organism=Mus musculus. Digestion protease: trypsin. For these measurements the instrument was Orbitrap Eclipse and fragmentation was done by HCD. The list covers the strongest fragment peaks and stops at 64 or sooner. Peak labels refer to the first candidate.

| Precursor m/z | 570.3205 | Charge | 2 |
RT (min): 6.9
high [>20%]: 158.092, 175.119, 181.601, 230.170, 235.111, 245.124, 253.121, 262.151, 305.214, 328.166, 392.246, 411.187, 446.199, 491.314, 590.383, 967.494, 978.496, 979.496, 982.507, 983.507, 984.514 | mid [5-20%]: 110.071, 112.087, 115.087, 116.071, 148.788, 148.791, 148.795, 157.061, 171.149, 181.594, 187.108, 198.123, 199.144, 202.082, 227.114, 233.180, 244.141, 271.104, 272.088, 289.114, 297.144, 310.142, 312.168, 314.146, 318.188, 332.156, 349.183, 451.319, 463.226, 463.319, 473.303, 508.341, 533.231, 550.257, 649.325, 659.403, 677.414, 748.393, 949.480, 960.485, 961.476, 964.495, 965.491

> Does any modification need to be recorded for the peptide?
Yes, it bears a TMTpro tag on the N-terminus.

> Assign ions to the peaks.
m/z 112.09: R-NH3 immonium
m/z 158.09: y1-NH3
m/z 175.12: y1
m/z 244.14: y2-H2O
m/z 245.12: y2-NH3
m/z 262.15: y2
m/z 271.10: internal-SNS-H2O
m/z 289.11: internal-SNS
m/z 305.21: cleaved tag
m/z 332.16: y3-NH3
m/z 349.18: y3
m/z 392.25: b1
m/z 446.20: y4-NH3
m/z 463.23: y4
m/z 463.32: a2
m/z 473.30: b2-H2O
m/z 491.31: b2
m/z 533.23: y5-NH3
m/z 550.26: y5
m/z 590.38: b3
m/z 649.33: y6
m/z 659.40: b4-H2O
m/z 677.41: b4
m/z 748.39: y7

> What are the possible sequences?
#1 [TMTpro]-SVVSNSSR: 0.99

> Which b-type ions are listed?
b1, b2, b3 and b4.

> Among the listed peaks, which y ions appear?
y1, y2, y3, y4, y5, y6 and y7.

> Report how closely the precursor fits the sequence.
The expected m/z is 570.3206, making the error -0.2 ppm.

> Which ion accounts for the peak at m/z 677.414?
The peak at m/z 677.414 is b4: the first 4 residues (SVVS), charge 1+.